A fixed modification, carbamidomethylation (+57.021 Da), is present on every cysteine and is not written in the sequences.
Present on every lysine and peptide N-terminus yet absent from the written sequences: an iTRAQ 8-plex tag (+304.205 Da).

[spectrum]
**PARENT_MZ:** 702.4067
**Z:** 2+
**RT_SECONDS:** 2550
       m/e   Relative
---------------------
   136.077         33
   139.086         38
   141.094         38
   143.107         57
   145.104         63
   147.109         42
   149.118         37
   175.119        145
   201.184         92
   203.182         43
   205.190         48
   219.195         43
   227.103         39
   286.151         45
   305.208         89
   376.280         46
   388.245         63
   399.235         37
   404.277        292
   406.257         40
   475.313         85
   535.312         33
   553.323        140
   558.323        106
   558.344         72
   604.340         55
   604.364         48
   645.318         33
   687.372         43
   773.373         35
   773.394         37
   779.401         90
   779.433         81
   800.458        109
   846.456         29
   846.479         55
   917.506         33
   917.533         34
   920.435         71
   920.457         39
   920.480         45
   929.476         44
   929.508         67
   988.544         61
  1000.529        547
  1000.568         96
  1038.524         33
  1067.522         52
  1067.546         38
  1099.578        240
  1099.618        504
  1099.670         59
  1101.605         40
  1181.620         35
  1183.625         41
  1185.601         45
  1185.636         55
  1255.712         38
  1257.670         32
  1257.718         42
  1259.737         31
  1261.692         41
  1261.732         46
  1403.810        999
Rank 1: VAELEAALQR 0.99
Modified residues: only the fixed ones | Intensity explained: 48% | Bonds covered: 8 of 9 | Neutral mass: 1402.799 Da | Order not shown by the fragments: L8-Q9
Assigned peaks: {"1403.810": "prec", "1000.529": "y9", "404.277": "b1", "175.119": "y1", "800.458": "y7", "305.208": "tag ion", "475.313": "b2", "558.344": "y5", "929.508": "y8", "988.544": "b7", "846.479": "b5", "604.364": "b3", "376.280": "a1", "286.151": "y2-NH3", "687.372": "y6", "399.235": "y3-NH3", "917.533": "b6"}

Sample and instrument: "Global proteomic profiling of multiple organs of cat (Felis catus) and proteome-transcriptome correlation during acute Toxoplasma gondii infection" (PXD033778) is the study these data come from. The material is from Felis catus. Conditions of this sample: time: 7 days post-infection. Protease for the digest: trypsin. Instrument of acquisition: TripleTOF 5600.